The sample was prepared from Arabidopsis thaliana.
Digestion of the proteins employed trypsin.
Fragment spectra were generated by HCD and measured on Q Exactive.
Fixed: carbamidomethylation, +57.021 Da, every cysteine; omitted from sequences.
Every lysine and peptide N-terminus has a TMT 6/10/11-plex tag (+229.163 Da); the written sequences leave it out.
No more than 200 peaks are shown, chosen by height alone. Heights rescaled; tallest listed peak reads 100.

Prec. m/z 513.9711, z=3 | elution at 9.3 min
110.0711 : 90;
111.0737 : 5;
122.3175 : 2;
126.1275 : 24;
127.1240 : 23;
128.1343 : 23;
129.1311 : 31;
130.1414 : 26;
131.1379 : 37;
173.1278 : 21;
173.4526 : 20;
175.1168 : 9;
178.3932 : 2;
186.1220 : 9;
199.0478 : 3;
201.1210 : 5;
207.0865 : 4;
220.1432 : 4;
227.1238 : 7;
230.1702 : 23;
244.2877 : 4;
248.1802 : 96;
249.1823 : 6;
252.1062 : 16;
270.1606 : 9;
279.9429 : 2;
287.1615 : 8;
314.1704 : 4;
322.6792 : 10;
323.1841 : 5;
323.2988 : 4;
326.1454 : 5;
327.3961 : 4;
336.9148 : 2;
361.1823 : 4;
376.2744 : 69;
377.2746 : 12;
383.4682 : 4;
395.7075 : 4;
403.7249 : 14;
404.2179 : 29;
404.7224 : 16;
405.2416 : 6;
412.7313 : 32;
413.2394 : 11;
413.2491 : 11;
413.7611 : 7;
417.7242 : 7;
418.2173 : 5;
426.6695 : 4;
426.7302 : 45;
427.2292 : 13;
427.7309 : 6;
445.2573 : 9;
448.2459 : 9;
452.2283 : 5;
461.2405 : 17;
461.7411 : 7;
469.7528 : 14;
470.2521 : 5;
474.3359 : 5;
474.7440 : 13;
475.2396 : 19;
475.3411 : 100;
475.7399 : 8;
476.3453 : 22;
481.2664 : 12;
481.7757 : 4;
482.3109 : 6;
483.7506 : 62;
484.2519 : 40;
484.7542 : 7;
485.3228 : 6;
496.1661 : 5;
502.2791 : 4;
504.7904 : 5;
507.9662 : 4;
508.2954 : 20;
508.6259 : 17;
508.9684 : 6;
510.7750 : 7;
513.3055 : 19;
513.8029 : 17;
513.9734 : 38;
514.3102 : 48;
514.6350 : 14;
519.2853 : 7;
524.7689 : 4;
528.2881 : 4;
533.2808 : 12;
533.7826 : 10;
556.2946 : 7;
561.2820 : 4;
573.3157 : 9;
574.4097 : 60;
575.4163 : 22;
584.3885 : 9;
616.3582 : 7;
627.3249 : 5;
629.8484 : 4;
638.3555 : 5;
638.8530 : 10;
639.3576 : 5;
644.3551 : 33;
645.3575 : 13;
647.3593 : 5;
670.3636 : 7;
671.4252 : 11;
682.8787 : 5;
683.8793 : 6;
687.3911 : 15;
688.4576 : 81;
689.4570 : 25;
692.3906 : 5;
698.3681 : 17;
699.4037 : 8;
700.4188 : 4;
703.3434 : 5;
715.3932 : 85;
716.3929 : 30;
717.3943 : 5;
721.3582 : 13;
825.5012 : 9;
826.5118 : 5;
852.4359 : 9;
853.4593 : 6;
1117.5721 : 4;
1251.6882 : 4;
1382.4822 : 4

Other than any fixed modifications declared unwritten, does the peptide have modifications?
Negative.

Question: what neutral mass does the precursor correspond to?
1538.891 Da, from (m/z − 1.00728) × 3.

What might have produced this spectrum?
- QSQAAHNVVK | almost certain, 99%

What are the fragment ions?
mz,ion
110.0711,H immonium
111.0737,H immonium iso1
126.1275,tag reporter
127.1240,tag reporter
128.1343,tag reporter
129.1311,tag reporter
130.1414,tag reporter
131.1379,tag reporter
230.1702,intact tag
252.1062,int HN
376.2744,y1
377.2746,y1 iso1
417.7242,b6-18^2
418.2173,b6-17^2
426.7302,b6^2
427.2292,b6^2 iso1
427.7309,b6^2 iso2
445.2573,b2
474.7440,b7-18^2
475.2396,b7-17^2
475.3411,y2
475.7399,b7-17^2 iso1
476.3453,y2 iso1
483.7506,b7^2
484.2519,b7^2 iso1
484.7542,b7^2 iso2
507.9662,prec-18^3
508.2954,prec-17^3
508.6259,prec-17^3 iso1
524.7689,b8-17^2
533.2808,b8^2
533.7826,b8^2 iso1
556.2946,b3-17
573.3157,b3
574.4097,y3
575.4163,y3 iso1
616.3582,a4
627.3249,b4-17
644.3551,b4
645.3575,b4 iso1
671.4252,y4-17
687.3911,a5
688.4576,y4
689.4570,y4 iso1
698.3681,b5-17
715.3932,b5
716.3929,b5 iso1
717.3943,b5 iso2
825.5012,y5
826.5118,y5 iso1
852.4359,b6